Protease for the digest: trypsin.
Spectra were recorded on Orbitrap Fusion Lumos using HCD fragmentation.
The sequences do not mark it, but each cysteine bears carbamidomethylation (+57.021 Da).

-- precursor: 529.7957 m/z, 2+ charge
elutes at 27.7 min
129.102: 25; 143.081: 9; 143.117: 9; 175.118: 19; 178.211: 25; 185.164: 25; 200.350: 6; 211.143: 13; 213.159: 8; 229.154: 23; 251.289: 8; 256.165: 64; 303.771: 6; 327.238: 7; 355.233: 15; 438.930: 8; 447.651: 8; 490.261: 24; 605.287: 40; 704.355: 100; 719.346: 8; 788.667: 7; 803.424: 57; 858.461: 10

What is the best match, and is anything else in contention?
AALVVDSVER
Confidence: very high, 99%

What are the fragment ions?
175.118 = y1 | 490.261 = y4 | 605.287 = y5 | 704.355 = y6 | 803.424 = y7 | 143.081 = b2 | 256.165 = b3 | 355.233 = b4 | 327.238 = a4 | 185.164 = internal LV-CO | 213.159 = internal LV

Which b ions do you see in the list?
b2, b3 and b4.